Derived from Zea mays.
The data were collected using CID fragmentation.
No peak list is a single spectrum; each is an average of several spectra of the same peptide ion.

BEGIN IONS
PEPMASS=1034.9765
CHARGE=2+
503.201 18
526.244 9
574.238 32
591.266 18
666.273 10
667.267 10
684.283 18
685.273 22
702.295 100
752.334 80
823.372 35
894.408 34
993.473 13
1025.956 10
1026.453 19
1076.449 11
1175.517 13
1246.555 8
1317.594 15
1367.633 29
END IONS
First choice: STEGQAQPNYVAAPESEYK
Reliability: good, 90%
Mods: none; Molecular formula: C89H133N23O34; Intensity explained: 93%; Backbone bonds with an ion: 8 of 18
Annotated peaks:
b5: 503.20
y4: 526.24
b6: 574.24
b7-H2O: 684.28
b7-NH3: 685.27
b7: 702.30
y6: 752.33
y7: 823.37
y8: 894.41
y9: 993.47
precursor-H2O++: 1025.96
precursor-NH3++: 1026.45
b10: 1076.45
b11: 1175.52
b12: 1246.56
b13: 1317.59
y12: 1367.63